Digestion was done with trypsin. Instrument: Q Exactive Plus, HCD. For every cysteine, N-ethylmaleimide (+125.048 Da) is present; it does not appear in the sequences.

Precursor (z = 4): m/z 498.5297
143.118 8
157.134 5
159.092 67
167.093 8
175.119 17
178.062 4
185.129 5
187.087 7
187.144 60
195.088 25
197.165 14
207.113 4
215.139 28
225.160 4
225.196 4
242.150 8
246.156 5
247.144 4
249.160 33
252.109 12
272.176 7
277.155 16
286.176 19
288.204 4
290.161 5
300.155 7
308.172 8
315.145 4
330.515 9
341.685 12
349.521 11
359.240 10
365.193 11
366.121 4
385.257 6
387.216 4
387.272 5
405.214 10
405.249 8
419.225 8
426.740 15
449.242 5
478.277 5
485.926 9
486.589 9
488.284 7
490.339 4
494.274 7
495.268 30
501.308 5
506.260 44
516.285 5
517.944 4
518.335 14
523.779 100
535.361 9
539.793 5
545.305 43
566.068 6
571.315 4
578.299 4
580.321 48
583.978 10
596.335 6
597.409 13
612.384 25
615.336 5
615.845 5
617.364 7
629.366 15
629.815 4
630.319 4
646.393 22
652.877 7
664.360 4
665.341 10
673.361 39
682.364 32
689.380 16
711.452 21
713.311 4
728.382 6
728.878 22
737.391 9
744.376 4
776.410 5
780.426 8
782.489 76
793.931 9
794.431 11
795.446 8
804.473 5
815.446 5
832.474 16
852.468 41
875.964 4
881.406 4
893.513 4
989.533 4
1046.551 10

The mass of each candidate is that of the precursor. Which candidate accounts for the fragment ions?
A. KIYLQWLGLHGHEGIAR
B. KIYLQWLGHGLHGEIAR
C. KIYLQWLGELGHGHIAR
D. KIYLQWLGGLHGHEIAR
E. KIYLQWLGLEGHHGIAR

B fits best.

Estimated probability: 0.99
Peak annotations: 523.78: y10^2+, 159.09: immonium W, 580.32: y11^2+, 545.31: y5, 852.47: y8, 673.36: y12^2+, 249.16: internal-IY-28, 682.36: y6, 495.27: y9^2+, 195.09: internal-GH, 646.39: b5, 728.88: y13-17^2+, 175.12: y1, 832.47: b6, 277.16: internal-IY, 629.37: b5-17, 426.74: y8^2+, 518.34: b4, 341.69: y6^2+, 252.11: internal-GHG, 349.52: y10^3+, 365.19: internal-LGHG, 794.43: y14^2+ 13C, 405.21: internal-YLQ, 583.98: y15^3+, 665.34: y6-17, 359.24: y3, 1046.55: y10, 793.93: y14^2+, 330.52: y9^3+, 737.39: y13^2+, 795.45: y7, 242.15: internal-LQ, 308.17: internal-LGH, 167.09: internal-GH-28, 405.25: b3, 300.16: internal-GEI, 488.28: y4, 494.27: p-17^4+, 728.38: y13-18^2+, 246.16: y2, 815.45: b6-17, 157.13: internal-IA-28, 804.47: a6, 185.13: internal-IA, 501.31: b4-17, 449.24: y12^3+, 571.32: y11-18^2+, 315.15: internal-QW, 490.34: a4, 387.22: y11^3+, 664.36: y6-18, 225.16: b2-17, 989.53: y9
Likely also present: TLAVLNPLR [z=2] - 215.14: b2, 286.18: b3, 288.20: y2, 385.26: y3, 612.38: y5, 711.45: y6, 782.49: y7